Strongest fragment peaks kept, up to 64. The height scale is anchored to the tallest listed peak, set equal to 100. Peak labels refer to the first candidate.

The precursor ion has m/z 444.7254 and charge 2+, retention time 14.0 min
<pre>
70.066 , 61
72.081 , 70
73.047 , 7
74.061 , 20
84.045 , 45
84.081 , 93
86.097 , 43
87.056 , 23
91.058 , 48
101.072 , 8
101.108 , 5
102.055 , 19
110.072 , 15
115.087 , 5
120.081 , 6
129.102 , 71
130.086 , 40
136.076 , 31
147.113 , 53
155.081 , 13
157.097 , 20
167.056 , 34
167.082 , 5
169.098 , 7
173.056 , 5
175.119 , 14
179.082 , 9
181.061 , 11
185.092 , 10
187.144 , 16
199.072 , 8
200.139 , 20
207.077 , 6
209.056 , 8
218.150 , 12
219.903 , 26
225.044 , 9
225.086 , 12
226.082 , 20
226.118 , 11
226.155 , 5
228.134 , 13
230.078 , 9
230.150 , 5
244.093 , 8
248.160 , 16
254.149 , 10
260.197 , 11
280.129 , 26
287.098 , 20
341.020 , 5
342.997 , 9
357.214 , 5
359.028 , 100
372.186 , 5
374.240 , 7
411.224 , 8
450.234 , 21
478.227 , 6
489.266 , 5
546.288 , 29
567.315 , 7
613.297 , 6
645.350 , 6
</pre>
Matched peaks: y1 +K 147.113, y2 +I 260.197, y3 +N 374.240, y4 +D 489.266, y5 +G 546.288, y6 +V 645.350, b2 +EN 244.093, y1-H2O 129.102, y1-NH3 130.086, y3-NH3 357.214, b2-H2O 226.082, a1 102.055, int GDN 287.098, immonium V 72.081, immonium E-H2O 84.045, immonium K-NH3 84.081, immonium L/I 86.097, immonium N 87.056, immonium K 101.108
Potential peptides:
* ENVGDNIK, confident
Modified residues: none | Precursor error: +1.6 ppm | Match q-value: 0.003 | From protein: CPSF (Cleavage and polyadenylation specific factor), subunit A, putative (PF3D7_0317700, O77380) | Organism: Plasmodium falciparum | Observed mass: 887.436 Da | Stretches of unproven order: E1-N2

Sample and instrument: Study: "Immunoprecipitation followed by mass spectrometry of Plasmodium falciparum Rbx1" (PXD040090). This one is from Plasmodium falciparum 3D7. Sample conditions: genotype: episomal PfRbx1-myc expression; treatment: Myc-Trap immunoprecipitation; extract: anti-Myc immunoprecipitate eluate. The peptides come from proteins digested with trypsin. Fragment spectra were generated by HCD and measured on Q Exactive HF.